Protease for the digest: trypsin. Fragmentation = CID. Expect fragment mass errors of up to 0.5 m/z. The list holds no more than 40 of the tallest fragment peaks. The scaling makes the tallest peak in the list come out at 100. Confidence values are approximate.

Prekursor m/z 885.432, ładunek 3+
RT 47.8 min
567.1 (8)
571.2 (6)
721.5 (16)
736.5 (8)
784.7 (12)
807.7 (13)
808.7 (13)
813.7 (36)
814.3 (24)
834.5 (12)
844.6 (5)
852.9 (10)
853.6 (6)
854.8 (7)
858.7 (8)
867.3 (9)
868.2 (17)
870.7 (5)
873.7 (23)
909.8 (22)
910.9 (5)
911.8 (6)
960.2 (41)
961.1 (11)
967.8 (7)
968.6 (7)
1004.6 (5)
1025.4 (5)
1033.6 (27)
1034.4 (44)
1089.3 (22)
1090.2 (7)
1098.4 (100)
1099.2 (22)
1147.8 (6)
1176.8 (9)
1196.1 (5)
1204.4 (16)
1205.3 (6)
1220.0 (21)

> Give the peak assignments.
y21^2+ (1098.4), y19^2+ (960.2), y24^3+ (813.7), y20^2+ (1033.6), y18^2+ (909.8), y21-18^2+ (1089.3), y24^2+ (1220.0), b24^2+ (1204.4), y7 (721.5), y8 (834.5), y23^3+ (784.7), b19^2+ (967.8), b17^2+ (854.8), y22^2+ (1147.8), b6-18 (571.2), y10 (1004.6)

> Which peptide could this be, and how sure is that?
TDSGVEFTTTGSHSDKGIISGSLETK
Assignment confidence: 99%

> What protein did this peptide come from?
Voltage-dependent anion-selective channel protein 2 (CGI_10008722, K1QXY2), residues 70 to 95; it is shared, with other genes numbering 1.

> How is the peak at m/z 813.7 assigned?
The peak at m/z 813.7 is the ion y24^3+, which here means the last 24 residues (SGVEFTTTGSHSDKGIISGSLETK), charge 3+.